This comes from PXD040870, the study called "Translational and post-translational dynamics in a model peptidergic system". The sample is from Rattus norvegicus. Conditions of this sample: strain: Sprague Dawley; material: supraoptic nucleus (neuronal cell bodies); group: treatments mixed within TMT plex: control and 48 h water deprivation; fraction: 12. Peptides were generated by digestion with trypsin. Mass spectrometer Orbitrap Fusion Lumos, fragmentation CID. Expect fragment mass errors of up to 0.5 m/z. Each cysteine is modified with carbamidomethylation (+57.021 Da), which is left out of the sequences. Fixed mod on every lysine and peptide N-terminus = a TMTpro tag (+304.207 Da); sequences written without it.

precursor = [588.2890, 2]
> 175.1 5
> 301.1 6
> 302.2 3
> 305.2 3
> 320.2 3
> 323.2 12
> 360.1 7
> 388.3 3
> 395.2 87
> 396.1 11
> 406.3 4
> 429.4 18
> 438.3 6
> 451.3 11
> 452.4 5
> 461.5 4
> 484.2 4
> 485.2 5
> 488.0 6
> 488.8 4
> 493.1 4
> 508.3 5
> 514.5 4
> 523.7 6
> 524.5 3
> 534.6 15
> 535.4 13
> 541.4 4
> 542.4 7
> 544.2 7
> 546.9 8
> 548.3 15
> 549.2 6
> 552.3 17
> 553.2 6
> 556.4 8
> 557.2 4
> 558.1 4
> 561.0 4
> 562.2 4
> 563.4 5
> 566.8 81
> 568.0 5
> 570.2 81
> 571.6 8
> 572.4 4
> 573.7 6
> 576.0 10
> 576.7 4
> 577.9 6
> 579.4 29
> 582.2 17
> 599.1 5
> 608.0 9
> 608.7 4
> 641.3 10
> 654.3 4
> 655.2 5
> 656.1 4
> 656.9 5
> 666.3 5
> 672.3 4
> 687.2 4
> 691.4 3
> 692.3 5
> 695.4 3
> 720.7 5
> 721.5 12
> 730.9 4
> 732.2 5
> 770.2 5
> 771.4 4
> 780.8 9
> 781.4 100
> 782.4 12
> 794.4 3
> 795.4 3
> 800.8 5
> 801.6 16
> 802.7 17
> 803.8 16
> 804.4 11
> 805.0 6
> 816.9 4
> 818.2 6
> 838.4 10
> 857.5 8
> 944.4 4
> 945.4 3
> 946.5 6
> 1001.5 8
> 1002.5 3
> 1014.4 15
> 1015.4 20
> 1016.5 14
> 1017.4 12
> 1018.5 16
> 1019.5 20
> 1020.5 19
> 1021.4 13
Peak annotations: 175.1 = y_1, 320.2 = y_2-18, 395.2 = y_3, 396.1 = y_3+i, 406.3 = b_1, 579.4 = prec-18^2, 641.3 = y_5, 666.3 = b_3, 770.2 = y_6, 781.4 = b_4, 782.4 = b_4+i, 838.4 = b_5, 1001.5 = b_6, 1002.5 = b_6+i
Ranking:
#1 TEMDGYR, 95%
Modified residues: only the fixed ones | Theoretical neutral mass: 1174.5613 Da | Explained intensity: 27% | Backbone bonds with an ion: 6 of 6 | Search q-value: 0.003 | Precursor neutral mass: 1174.563 Da